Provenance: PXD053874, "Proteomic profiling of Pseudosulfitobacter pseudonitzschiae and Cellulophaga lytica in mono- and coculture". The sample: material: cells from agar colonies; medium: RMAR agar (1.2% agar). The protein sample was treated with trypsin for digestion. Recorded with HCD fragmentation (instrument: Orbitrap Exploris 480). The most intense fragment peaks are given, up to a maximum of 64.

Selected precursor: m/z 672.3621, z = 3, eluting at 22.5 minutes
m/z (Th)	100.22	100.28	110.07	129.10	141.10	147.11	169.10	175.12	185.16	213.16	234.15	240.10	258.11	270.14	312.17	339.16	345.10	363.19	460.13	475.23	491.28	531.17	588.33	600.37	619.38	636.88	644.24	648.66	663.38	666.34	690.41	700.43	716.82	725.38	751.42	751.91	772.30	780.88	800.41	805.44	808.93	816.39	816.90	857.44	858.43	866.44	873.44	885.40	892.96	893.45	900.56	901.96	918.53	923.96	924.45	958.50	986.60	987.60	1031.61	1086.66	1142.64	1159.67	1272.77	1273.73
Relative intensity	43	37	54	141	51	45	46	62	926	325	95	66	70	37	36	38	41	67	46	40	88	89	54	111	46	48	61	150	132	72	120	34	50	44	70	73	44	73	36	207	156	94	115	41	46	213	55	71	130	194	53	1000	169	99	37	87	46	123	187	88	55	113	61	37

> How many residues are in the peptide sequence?
It contains 18 residues.

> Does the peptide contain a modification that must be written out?
No.

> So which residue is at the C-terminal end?
Lysine, i.e. K.

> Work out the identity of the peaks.
147.11 → y1
234.15 → y2
363.19 → y3
491.28 → y4
619.38 → y5
690.41 → y6
805.44 → y7
918.53 → y8
1031.61 → y9
1159.67 → y10
1272.77 → y11
636.88 → y11++
751.42 → y13++
808.93 → y14++
866.44 → y15++
901.96 → y16++
958.50 → y17++
213.16 → b2
129.10 → y1-H2O
1142.64 → y10-NH3
857.44 → y15-H2O++
892.96 → y16-H2O++
893.45 → y16-NH3++
185.16 → a2
345.10 → internal DDN
460.13 → internal DDND
751.91 → y13++ 13C

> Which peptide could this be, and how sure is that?
VIADDNDLQLIDAKKESK (high, 99%)